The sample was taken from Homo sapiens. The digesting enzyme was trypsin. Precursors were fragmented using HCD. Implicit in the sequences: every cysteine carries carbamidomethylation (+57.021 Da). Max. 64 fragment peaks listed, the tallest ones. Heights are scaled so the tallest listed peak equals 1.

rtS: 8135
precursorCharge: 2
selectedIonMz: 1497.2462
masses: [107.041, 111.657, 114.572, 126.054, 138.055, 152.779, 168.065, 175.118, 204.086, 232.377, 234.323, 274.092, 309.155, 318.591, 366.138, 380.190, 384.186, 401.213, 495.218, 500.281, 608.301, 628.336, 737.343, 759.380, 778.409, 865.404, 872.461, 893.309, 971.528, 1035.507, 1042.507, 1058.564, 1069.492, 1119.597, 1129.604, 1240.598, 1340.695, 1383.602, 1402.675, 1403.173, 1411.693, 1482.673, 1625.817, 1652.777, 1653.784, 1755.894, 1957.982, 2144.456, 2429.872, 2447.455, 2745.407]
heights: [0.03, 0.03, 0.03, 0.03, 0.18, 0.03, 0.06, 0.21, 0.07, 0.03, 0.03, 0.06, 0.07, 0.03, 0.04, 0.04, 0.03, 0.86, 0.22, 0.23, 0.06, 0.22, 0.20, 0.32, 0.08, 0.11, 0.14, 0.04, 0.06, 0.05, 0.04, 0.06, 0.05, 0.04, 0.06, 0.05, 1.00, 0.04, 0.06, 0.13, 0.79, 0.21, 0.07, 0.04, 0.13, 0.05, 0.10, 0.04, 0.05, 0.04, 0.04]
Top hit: VAPPNADLEQGFQEGVPNASVIMQVPER picked at isotope +1 [0.90]
Modifications: none | Calculated monoisotopic mass: 2991.4760 Da | Explained intensity: 75% | Bond coverage: 14 of 27 | Taxon: Homo sapiens | Precursor neutral mass: 2992.478 Da (M+1 peak) | Order not fixed by the main ion series: V1-A2, P3-L8, E9-Q10, G11-Q13, E14-V16, P17-N18, P26-E27
Assigned peaks: [(175.118, "y1"), (309.155, "internal-PPN"), (380.190, "internal-APPN"), (384.186, "y3-NH3"), (401.213, "y3"), (495.218, "internal-PPNAD"), (500.281, "y4"), (608.301, "internal-PPNADL"), (628.336, "y5"), (759.380, "y6"), (778.409, "b8"), (872.461, "y7"), (971.528, "y8"), (1035.507, "b10"), (1058.564, "y9"), (1129.604, "y10"), (1340.695, "y12"), (1402.675, "y26-H2O++"), (1403.173, "y26-NH3++"), (1411.693, "y26++"), (1625.817, "y15"), (1652.777, "b16"), (1653.784, "b16 isotope"), (1957.982, "y18")]